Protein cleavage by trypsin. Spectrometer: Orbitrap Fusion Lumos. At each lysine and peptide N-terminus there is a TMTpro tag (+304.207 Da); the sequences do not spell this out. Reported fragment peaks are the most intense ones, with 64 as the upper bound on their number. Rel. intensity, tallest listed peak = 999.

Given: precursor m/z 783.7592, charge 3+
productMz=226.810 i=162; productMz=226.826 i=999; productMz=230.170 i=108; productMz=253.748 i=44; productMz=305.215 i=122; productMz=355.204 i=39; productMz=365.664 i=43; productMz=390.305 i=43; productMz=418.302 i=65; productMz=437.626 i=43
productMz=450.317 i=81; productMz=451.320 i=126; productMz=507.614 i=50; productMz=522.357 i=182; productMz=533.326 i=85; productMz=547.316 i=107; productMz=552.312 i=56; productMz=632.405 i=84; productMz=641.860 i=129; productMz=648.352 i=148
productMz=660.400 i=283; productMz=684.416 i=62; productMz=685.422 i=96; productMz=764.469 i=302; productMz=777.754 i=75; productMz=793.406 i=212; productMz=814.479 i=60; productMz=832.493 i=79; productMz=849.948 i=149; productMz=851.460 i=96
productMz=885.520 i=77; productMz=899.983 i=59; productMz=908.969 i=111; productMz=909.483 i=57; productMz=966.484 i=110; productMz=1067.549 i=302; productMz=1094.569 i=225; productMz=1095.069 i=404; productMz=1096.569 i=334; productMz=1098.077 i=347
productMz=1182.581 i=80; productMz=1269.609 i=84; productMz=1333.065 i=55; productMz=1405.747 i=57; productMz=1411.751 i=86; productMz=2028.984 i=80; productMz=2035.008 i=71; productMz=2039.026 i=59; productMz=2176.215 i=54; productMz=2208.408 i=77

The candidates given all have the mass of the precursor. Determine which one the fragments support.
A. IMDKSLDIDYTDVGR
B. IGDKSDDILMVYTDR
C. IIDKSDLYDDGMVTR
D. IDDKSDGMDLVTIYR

Answer D: IDDKSDGMDLVTIYR. Compare the matched b and y ions: 2 for A, 2 for B, 2 for C and 14 for D.

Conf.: 99%
Peak annotations: {"305.215": "whole tag", "390.305": "a1+", "418.302": "b1+", "533.326": "b2+", "552.312": "y4+", "641.860": "b6++", "648.352": "b3+", "764.469": "y6+", "777.754": "precursor-H2O+++", "793.406": "b9++", "849.948": "b10++", "851.460": "y12++", "899.983": "y13-H2O++", "908.969": "y13++", "966.484": "y14++", "1067.549": "y9+", "1182.581": "y10+", "1269.609": "y11+"}
Likely also present: QNLPGAEEGDGFFYAK [z=3] - y1+ 451.320, y2+ 522.357, b2+ 547.316, b3+ 660.400, y3+ 685.422, b5+ 814.479, y4+ 832.493